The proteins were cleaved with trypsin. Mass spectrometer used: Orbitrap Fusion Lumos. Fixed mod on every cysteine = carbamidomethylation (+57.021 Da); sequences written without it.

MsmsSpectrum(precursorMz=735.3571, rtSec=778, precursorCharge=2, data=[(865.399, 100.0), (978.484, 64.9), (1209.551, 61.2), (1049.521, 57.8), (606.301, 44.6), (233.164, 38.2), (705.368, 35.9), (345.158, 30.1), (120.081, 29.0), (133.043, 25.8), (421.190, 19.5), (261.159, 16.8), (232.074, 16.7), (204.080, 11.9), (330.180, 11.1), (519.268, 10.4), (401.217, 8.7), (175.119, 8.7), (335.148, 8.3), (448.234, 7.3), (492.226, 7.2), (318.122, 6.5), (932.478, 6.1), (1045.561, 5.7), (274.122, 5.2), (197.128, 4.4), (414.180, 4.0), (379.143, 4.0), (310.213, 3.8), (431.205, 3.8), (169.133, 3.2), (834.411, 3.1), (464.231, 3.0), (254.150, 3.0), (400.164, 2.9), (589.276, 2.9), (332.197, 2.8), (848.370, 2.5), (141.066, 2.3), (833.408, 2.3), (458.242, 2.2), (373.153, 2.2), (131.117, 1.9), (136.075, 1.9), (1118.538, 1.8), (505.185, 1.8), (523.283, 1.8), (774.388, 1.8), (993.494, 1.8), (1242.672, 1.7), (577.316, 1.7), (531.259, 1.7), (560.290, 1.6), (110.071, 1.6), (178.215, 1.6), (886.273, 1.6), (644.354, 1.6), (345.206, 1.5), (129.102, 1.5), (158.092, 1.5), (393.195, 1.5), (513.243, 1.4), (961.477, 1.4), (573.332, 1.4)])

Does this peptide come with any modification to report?
The answer is no.

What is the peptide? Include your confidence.
FLCALCVSALCR
Estimated probability: 99%
Could also be: none in contention

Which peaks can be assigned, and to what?
- y1, 175.12
- y2, 335.15
- y3, 448.23
- y4, 519.27
- y5, 606.30
- y6, 705.37
- y7, 865.40
- y8, 978.48
- y9, 1049.52
- y10, 1209.55
- b2, 261.16
- b3, 421.19
- b4, 492.23
- y1-NH3, 158.09
- y2-NH3, 318.12
- y3-NH3, 431.21
- y5-NH3, 589.28
- y7-NH3, 848.37
- a2, 233.16
- a3, 393.20
- a4, 464.23
- internal CA-CO, 204.08
- internal CA, 232.07
- internal LC, 274.12
- internal LCA, 345.16
- internal LCAL, 458.24
- internal CALC, 505.19
- Imm-F, 120.08
- Imm-C(cam), 133.04

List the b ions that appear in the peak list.
b2, b3 and b4.

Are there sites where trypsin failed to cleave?
None present.

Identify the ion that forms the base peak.
m/z 865.399 is y7: the last 7 residues (CVSALCR), charge 1+.

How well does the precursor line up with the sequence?
The calculated m/z comes out at 735.3567, for an error of +0.5 ppm.